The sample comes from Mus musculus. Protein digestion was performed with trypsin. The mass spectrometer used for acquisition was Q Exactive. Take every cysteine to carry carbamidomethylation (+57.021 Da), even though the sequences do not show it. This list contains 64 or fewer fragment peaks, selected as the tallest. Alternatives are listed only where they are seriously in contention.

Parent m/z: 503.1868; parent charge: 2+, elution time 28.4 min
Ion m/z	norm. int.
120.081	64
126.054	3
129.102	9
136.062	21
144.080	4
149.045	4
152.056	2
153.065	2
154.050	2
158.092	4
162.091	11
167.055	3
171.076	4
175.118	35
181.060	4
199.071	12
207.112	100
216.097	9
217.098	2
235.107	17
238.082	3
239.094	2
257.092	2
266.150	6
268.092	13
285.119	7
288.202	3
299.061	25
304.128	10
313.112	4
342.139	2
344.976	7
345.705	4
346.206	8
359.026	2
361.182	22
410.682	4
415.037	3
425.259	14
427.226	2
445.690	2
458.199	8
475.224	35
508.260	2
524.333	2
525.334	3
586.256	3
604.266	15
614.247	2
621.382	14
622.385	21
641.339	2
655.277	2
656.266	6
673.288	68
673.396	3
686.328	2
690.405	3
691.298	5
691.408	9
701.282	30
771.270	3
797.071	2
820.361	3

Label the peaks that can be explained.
{"175.118": "y1", "361.182": "y3", "475.224": "y4", "604.266": "y5", "771.270": "y6", "235.107": "b2", "158.092": "y1-17", "458.199": "y4-17", "586.256": "y5-18", "673.288": "y6-98", "820.361": "y7-98", "410.682": "y7-98^2+", "217.098": "b2-18", "304.128": "b3-98", "207.112": "a2", "120.081": "Imm-F"}

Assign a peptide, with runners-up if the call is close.
SFS[Phospho]ENGER
Certainty: confident

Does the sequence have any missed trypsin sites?
No, none.

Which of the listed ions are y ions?
y1, y3, y4, y5 and y6.